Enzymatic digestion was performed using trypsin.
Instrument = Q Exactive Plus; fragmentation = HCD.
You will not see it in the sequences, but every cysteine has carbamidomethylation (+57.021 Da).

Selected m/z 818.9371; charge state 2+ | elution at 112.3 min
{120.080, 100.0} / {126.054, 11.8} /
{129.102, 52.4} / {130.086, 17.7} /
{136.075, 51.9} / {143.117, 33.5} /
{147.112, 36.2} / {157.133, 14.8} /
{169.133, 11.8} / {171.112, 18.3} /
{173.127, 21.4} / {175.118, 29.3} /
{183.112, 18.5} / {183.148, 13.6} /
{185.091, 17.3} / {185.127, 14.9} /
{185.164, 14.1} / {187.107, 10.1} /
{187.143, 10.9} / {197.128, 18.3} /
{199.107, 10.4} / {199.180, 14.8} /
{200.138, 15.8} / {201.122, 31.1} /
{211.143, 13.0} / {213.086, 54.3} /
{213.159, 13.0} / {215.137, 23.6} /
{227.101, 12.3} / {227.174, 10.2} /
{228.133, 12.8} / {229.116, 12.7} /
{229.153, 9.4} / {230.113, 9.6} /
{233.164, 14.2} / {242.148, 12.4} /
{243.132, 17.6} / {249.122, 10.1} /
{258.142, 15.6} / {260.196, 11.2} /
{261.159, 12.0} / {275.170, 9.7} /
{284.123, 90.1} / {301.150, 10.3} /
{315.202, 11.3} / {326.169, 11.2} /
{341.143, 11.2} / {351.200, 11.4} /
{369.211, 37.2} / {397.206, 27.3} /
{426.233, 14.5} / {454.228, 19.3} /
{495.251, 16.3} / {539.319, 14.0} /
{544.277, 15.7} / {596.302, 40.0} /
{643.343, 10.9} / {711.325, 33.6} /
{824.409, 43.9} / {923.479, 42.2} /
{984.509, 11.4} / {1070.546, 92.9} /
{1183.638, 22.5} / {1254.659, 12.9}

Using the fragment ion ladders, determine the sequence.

For the precursor at m/z 818.9371 in charge state 2+, the neutral mass is 1635.860 Da.

The y ions, taken from the C-terminus, build up from water plus a proton (19.018):
y1 147.112: +128.094 = K
y2 275.170: +128.058 = Q
y4 495.251: +220.081 = a gap that may be G + Y (this step gives no order)
y5 596.302: +101.051 = T
y6 711.325: +115.023 = D
y7 824.409: +113.084 = L/I
y8 923.479: +99.070 = V
y9 1070.546: +147.067 = F
y10 1183.638: +113.092 = L/I
y11 1254.659: +71.021 = A
What is left from the last y ion to MH+: 382.21 = an open gap

b ladder as read from the N-terminus, with a proton (1.007) as the base:
b2 171.112: +170.105 = a gap that may be A + V, or G + L/I (this step gives no order)
b? 454.228: +283.116 = a gap that may be P + W (this step gives no order)

Joining the ladders at b 171.112 and y 1254.659: 212.10 = an open gap

From these steps alone: <gap 170.105><gap 212.10>ALFVLDT<gap 220.081>QK. L stands for leucine or isoleucine, which have the same mass.

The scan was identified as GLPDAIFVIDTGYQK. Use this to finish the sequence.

The gap of 170.105 is GL, calculated 170.106.
The gap of 212.10 is PD, calculated 212.080.
The gap of 220.081 is GY, calculated 220.085.
Peptide mass: 1635.851 Da (calculated).

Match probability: 90%
Peak assignments: 147.112 y1 +K; 275.170 y2 +Q; 495.251 y4 +GY; 596.302 y5 +T; 711.325 y6 +D; 824.409 y7 +I; 923.479 y8 +V; 1070.546 y9 +F; 1183.638 y10 +I; 1254.659 y11 +A; 171.112 b2 +GL; 454.228 b5 +PDA; 129.102 y1-H2O; 130.086 y1-NH3; 258.142 y2-NH3; 143.117 a2; 426.233 a5; 157.133 AI-CO internal; 183.148 LP-CO internal; 185.091 PD-CO internal; 185.127 AI internal; 185.164 VI-CO internal; 201.122 ID-CO internal; 211.143 LP internal; 213.086 PD internal; 213.159 VI internal; 229.116 ID internal; 233.164 IF-CO internal; 261.159 IF internal; 284.123 PDA internal; 326.169 LPD internal; 397.206 LPDA internal; 544.277 PDAIF internal; 643.343 PDAIFV internal; 120.080 imm F; 136.075 imm Y